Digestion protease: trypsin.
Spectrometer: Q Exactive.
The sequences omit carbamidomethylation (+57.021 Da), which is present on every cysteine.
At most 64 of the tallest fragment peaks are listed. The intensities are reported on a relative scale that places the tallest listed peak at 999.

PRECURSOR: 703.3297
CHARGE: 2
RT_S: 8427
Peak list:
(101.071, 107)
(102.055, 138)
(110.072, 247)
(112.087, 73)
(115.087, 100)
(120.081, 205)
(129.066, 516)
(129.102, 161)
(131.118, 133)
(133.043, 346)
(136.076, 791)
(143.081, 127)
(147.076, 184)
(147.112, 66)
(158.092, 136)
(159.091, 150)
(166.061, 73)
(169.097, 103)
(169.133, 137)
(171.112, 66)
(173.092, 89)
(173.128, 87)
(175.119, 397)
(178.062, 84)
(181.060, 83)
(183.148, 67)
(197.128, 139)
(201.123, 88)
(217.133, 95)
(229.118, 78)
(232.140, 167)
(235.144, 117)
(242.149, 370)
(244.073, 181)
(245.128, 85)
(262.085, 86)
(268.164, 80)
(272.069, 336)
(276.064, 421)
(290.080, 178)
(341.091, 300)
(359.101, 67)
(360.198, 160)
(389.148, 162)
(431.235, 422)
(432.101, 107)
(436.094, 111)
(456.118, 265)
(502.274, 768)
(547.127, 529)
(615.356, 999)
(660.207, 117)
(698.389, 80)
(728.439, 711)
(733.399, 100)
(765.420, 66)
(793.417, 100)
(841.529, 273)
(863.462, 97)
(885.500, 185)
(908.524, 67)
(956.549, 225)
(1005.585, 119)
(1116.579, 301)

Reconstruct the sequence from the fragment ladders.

Neutral mass 1404.645 Da (precursor m/z 703.3297, 2+).

y series, C-terminal residue first, counted from water plus a proton (19.018):
y1 175.119: +156.101 = R
y2 232.140: +57.021 = G
y3 360.198: +128.058 = Q
y4 431.235: +71.037 = A
y5 502.274: +71.039 = A
y6 615.356: +113.082 = L/I
y7 728.439: +113.083 = L/I
y8 841.529: +113.090 = L/I
y9 956.549: +115.020 = D
y10 1116.579: +160.030 = C(+57.02)
How far from the last y ion to MH+? 289.07 = a gap that fits C(+57.02) + E (order open)

Putting the steps together: <gap 289.07>CDLLLAAQGR. This is not a full sequence. Read L as L or I.

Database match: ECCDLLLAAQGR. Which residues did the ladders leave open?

The gap of 289.07 is EC(cam), calculated 289.073.
Total: 1404.649 Da calculated, 1404.645 Da from the precursor.

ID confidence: confident
Fragment annotation:
ion	m/z
Imm-Q	101.071
a(1)	102.055
Imm-R-NH3	112.087
int. AA-CO	115.087
Imm-C(cam)	133.043
int. AA	143.081
y(1)-NH3	158.092
y(1)	175.119
int. DL-CO	201.123
int. DL	229.118
y(2)	232.140
a(2)	262.085
b(2)-H2O	272.069
int. CD	276.064
b(2)	290.080
y(3)	360.198
int. CDL	389.148
y(4)	431.235
b(3)-H2O	432.101
int. CCD	436.094
y(5)	502.274
b(4)-H2O	547.127
y(6)	615.356
b(5)-H2O	660.207
y(7)	728.439
y(8)	841.529
y(9)	956.549
y(10)	1116.579